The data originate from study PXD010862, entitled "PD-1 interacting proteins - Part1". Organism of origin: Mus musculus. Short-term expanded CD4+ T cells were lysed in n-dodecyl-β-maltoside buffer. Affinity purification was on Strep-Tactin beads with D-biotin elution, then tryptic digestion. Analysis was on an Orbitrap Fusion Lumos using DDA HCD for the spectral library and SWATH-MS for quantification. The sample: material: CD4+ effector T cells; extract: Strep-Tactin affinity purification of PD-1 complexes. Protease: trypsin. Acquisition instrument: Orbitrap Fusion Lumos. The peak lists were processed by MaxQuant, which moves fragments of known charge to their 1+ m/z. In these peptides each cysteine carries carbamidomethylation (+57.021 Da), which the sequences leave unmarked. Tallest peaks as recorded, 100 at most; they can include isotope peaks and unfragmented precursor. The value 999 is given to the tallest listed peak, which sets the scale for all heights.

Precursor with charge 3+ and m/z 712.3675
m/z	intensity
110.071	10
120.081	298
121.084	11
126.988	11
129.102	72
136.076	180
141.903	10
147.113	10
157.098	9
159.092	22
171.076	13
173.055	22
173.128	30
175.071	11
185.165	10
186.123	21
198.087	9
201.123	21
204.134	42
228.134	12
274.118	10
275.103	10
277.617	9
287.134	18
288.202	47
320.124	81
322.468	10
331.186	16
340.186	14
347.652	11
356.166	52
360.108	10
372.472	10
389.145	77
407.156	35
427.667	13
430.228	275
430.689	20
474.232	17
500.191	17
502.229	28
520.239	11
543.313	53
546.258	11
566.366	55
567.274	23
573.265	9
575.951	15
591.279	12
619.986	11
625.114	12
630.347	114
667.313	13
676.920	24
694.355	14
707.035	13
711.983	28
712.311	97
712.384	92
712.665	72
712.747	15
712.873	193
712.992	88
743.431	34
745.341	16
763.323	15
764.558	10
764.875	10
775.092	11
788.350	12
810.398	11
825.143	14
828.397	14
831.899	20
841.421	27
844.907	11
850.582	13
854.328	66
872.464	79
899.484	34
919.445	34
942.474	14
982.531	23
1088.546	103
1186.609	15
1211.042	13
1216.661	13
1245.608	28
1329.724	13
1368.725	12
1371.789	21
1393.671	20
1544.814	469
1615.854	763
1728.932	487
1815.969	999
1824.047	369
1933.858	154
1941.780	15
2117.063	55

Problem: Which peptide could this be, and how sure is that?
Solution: DGFSLASQLKSEELSLPEGK
P(correct): 0.99

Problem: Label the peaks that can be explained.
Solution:
* 120.081 = imm F
* 121.084 = imm F 13C
* 129.102 = y1-H2O
* 147.113 = y1
* 173.055 = b2
* 173.128 = internal SL-CO
* 186.123 = y2-H2O
* 201.123 = internal SL
* 204.134 = y2
* 287.134 = internal ASQ
* 320.124 = b3
* 340.186 = internal LPE
* 389.145 = b4-H2O
* 407.156 = b4
* 430.228 = y4
* 502.229 = b5-H2O
* 520.239 = b5
* 543.313 = y5
* 573.265 = b6-H2O
* 591.279 = b6
* 630.347 = y6
* 743.431 = y7
* 788.350 = b8-H2O
* 872.464 = y8
* 899.484 = y17-H2O 2+
* 919.445 = b9
* 1088.546 = y10
* 1245.608 = b12-H2O
* 1329.724 = y12
* 1544.814 = y14
* 1615.854 = y15
* 1728.932 = y16
* 1815.969 = y17

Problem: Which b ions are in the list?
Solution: b2, b3, b4, b5, b6 and b9.

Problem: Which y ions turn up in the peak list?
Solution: y1, y2, y4, y5, y6, y7, y8, y10, y12, y14, y15, y16 and y17.

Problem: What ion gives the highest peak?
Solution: What appears at m/z 1815.969 is y17, namely the last 17 residues (SLASQLKSEELSLPEGK), charge 1+.